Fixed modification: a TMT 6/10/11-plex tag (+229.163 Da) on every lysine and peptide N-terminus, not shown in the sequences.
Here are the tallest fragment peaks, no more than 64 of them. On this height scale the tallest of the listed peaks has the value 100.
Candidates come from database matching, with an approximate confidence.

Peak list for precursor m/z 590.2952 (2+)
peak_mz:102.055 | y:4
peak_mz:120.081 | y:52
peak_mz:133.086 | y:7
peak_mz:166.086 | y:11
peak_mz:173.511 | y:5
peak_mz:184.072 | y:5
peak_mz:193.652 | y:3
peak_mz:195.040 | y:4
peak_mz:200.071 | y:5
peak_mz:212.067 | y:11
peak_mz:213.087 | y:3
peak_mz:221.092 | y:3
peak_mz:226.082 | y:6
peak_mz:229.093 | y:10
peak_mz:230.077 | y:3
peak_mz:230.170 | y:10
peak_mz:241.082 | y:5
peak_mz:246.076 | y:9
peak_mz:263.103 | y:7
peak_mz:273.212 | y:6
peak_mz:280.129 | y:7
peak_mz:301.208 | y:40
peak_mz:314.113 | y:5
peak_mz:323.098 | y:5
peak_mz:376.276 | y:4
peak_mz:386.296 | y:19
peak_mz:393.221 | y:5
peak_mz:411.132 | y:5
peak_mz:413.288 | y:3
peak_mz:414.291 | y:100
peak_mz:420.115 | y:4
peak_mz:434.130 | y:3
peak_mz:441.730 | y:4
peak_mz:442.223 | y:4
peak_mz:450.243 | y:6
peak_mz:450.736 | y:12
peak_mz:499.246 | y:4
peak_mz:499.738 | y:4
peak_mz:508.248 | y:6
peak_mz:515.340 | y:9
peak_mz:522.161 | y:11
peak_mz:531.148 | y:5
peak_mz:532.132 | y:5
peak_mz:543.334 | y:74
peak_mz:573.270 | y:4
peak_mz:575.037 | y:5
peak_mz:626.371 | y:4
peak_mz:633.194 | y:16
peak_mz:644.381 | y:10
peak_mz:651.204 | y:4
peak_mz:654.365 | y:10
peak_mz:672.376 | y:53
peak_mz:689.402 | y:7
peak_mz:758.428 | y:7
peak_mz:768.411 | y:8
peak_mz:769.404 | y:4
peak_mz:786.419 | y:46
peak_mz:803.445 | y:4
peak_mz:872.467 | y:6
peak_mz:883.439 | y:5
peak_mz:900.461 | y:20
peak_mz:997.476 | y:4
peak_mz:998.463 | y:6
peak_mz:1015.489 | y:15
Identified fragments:
y1: 166.086
y2: 280.129
b1: 301.208
b2: 414.291
b3: 543.334
b4: 672.376
b5: 786.419
b6: 900.461
y2-NH3: 263.103
b4-H2O: 654.365
b5-H2O: 768.411
b6-NH3: 883.439
b7-NH3: 997.476
a1: 273.212
a2: 386.296
a3: 515.340
a4: 644.381
a5: 758.428
a6: 872.467
int. NN: 229.093
imm(E): 102.055
imm(F): 120.081
cleaved tag: 230.170
Likeliest peptide: ALEENNNF
Est. probability: 0.50
Next best: AIEENNNF 0.50
Leucine and isoleucine cannot be told apart here.
Measured neutral mass: 1178.576 Da

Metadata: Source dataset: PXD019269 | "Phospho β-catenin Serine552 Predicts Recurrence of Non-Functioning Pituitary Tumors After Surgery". Species sampled: Homo sapiens. Experimental condition: material: pituitary tumour tissue; clinical group: non-functioning pituitary tumour; extract: TiO2 phosphopeptide enrichment; tmt channels: non-invasive/non-recurrent (126), invasive (127, 129), recurrent (130); fraction: bRPLC fraction 8. Proteolysis was carried out with trypsin. Instrument used: LTQ Orbitrap. Fragmentation used: HCD.